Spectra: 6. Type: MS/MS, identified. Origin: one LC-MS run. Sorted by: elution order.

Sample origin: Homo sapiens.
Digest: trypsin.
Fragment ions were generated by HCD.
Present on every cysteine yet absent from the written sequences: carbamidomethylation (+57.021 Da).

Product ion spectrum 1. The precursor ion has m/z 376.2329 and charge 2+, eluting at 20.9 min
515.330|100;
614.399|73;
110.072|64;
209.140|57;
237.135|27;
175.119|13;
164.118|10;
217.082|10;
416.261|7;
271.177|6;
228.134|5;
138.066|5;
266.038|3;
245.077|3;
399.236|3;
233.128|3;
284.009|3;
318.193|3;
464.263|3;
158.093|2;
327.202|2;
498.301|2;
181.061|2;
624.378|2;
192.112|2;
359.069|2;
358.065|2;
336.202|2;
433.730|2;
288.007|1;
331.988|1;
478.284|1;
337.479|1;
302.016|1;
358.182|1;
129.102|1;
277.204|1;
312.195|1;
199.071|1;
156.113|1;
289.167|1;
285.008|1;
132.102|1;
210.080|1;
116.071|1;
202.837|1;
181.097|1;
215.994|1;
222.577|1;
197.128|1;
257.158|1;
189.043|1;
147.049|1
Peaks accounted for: 175.119: y1 +R | 416.261: y3 +QL | 515.330: y4 +V | 614.399: y5 +V | 237.135: b2 +HV | 336.202: b3 +V | 464.263: b4 +Q | 158.093: y1-NH3 | 271.177: y2-NH3 | 399.236: y3-NH3 | 498.301: y4-NH3 | 318.193: b3-H2O | 209.140: a2 | 228.134: int VQ | 327.202: int VVQ | 110.072: imm(H)
Best candidate: HVVQLR - 98%

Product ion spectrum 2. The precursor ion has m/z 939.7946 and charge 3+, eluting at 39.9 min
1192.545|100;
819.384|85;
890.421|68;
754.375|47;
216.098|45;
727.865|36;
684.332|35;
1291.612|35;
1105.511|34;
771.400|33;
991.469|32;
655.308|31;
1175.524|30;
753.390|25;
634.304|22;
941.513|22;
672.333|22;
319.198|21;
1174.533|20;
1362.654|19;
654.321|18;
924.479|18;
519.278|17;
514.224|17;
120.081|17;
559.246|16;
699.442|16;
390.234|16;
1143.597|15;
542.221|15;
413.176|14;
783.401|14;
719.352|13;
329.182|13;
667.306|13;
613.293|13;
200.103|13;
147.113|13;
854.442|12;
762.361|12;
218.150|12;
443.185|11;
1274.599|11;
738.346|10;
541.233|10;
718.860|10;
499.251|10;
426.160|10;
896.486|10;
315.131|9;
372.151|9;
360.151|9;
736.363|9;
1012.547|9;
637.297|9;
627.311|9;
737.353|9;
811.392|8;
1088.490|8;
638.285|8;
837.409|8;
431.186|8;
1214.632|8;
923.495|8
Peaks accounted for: 147.113: y1 +K | 218.150: y2 +A | 319.198: y3 +T | 390.234: y4 +A | 519.278: y5 +E | 634.304: y6 +D | 762.361: y7 +Q | 819.384: y8 +G | 890.421: y9 +A | 991.469: y10 +T | 1105.511: y11 +N | 1192.545: y12 +S | 1291.612: y13 +V | 1362.654: y14 +A | 216.098: b2 +NT | 360.151: b4 +GS | 431.186: b5 +A | 559.246: b6 +Q | 672.333: b7 +L | 771.400: b8 +V | 941.513: b10 +GL | 1012.547: b11 +A | 1088.490: y11-NH3 | 1174.533: y12-H2O | 1175.524: y12-NH3 | 413.176: b5-H2O | 541.233: b6-H2O | 542.221: b6-NH3 | 654.321: b7-H2O | 655.308: b7-NH3 | 753.390: b8-H2O | 754.375: b8-NH3 | 811.392: b9-NH3 | 923.495: b10-H2O | 924.479: b10-NH3 | 200.103: int AQ | 315.131: int ENA | 329.182: int AAVS | 372.151: int QEN | 443.185: int AQEN
Best candidate: NTGSAQLVGLAQENAAVSNTAGQDEATAK at M+1 - 90%

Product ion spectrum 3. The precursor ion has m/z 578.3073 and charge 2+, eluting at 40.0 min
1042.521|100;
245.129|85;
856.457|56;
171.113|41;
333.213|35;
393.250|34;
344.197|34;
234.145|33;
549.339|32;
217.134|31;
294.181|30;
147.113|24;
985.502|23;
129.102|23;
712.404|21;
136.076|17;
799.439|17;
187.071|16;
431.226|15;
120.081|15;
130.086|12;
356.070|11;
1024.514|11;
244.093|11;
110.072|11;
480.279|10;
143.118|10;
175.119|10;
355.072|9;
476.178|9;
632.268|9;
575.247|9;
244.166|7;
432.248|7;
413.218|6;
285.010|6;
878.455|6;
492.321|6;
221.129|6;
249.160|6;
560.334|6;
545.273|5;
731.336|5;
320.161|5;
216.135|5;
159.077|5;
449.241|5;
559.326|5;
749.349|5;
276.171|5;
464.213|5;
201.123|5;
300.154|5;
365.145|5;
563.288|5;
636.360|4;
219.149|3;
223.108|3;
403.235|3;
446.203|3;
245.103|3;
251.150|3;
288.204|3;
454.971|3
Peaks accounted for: 147.113: y1 +K | 294.181: y2 +F | 393.250: y3 +V | 492.321: y4 +V | 549.339: y5 +G | 712.404: y6 +Y | 799.439: y7 +S | 856.457: y8 +G | 985.502: y9 +E | 1042.521: y10 +G | 171.113: b2 +IG | 300.154: b3 +E | 129.102: y1-H2O | 130.086: y1-NH3 | 276.171: y2-H2O | 1024.514: y10-H2O | 143.118: a2 | 159.077: int GE-CO | 187.071: int GE | 244.093: int GEG | 320.161: int YGV | 365.145: int GSYG | 403.235: int GVVF | 120.081: imm(F) | 136.076: imm(Y)
Best candidate: IGEGSYGVVFK - 99%

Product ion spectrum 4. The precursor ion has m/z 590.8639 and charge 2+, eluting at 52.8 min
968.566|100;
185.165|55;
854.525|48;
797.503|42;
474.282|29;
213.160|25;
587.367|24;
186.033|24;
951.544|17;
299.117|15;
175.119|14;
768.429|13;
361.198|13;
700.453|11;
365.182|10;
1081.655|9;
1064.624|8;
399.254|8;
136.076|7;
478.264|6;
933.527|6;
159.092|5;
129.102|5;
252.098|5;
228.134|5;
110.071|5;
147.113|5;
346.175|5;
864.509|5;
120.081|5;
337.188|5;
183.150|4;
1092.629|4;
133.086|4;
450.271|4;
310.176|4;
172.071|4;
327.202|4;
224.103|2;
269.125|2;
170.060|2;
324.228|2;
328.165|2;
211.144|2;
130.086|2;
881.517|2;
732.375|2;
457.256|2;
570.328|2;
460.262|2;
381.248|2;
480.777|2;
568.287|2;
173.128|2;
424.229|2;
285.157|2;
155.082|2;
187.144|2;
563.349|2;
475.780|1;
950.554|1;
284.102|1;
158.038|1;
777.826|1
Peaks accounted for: 175.119: y1 +R | 361.198: y2 +W | 474.282: y3 +L | 587.367: y4 +I | 700.453: y5 +L | 797.503: y6 +P | 399.254: y6²⁺ | 854.525: y7 +G | 968.566: y8 +N | 1081.655: y9 +L | 213.160: b2 +VL | 327.202: b3 +N | 457.256: y3-NH3 | 951.544: y8-NH3 | 1064.624: y9-NH3 | 310.176: b3-NH3 | 185.165: a2 | 155.082: int GP | 172.071: int NG | 183.150: int PL-CO | 211.144: int PL | 228.134: int LN | 269.125: int NGP | 285.157: int LNG | 324.228: int PLI | 381.248: int GPLI | 159.092: imm(W)
Best candidate: VLNGPLILWR - 99%

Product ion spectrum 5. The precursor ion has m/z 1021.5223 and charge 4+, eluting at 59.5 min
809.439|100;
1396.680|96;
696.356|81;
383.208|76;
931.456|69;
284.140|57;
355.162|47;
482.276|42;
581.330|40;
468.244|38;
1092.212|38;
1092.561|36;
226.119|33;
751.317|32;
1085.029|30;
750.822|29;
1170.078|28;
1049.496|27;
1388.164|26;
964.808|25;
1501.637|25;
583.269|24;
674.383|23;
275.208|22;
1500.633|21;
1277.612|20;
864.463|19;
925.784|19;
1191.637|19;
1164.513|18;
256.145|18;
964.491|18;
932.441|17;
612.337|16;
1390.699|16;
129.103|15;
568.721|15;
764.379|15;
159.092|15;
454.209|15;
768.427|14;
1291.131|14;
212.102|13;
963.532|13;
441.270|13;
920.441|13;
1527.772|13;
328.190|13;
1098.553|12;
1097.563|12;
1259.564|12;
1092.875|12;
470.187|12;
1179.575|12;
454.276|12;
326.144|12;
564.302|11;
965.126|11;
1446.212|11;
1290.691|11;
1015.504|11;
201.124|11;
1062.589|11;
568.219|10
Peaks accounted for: 275.208: y2 +KK | 674.383: y6 | 920.441: y8 +MD | 1049.496: y9 +E | 1164.513: y10 +D | 1277.612: y11 +I | 1390.699: y12 +L | 764.379: y13²⁺ +H | 1085.029: y19²⁺ | 1170.078: y21²⁺ +GI | 1291.131: y23²⁺ +NQ | 1396.680: y25²⁺ +PN | 931.456: y25³⁺ | 1446.212: y26²⁺ +V | 964.491: y26³⁺ | 583.269: b5 | 696.356: b6 +L | 809.439: b7 +L | 1092.561: b9 +PW | 1191.637: b10 +V | 1290.691: b11 +V | 129.103: y1-H2O | 1388.164: y25-NH3²⁺ | 201.124: a2 | 212.102: int PN | 226.119: int PQ | 256.145: int PW-CO | 284.140: int PW | 326.144: int PNN | 355.162: int PQE | 383.208: int PWV | 468.244: int PQEL | 470.187: int DPQE | 482.276: int PWVV | 581.330: int PQELL | 159.092: imm(W)
Best candidate: LDPQELLPWVVPNNQGIAQEEALHLIDEMDLNGDKK at M+1 - 90%

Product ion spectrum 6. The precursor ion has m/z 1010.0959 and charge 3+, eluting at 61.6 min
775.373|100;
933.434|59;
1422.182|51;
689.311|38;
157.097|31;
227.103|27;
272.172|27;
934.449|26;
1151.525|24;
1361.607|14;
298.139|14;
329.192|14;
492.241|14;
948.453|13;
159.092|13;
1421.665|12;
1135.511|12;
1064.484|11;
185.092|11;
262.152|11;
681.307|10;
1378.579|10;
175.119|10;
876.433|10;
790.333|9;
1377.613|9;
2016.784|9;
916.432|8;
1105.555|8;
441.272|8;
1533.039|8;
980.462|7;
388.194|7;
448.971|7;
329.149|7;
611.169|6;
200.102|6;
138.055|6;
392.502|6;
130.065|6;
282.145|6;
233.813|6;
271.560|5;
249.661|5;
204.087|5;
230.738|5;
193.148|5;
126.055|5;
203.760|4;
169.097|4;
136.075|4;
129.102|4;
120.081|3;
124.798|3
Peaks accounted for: 175.119: y1 +R | 262.152: y2 +S | 492.241: y4 +TE | 775.373: y6 +PW | 388.194: y6²⁺ | 876.433: y7 +T | 933.434: y8 +G | 1151.525: y10 +AM[+15.9949] | 1377.613: y12 +PE | 689.311: y12²⁺ | 200.102: b2 +AQ | 329.149: b3 +E | 790.333: b7 | 1378.579: b12 | 916.432: y8-NH3 | 157.097: int SP-CO | 185.092: int SP | 227.103: int PE | 298.139: int PEA | 120.081: imm(F) | 159.092: imm(W)
Best candidate: AQEEFGQGEWSEWSPEAM[+15.9949]GTPWTESR - 90%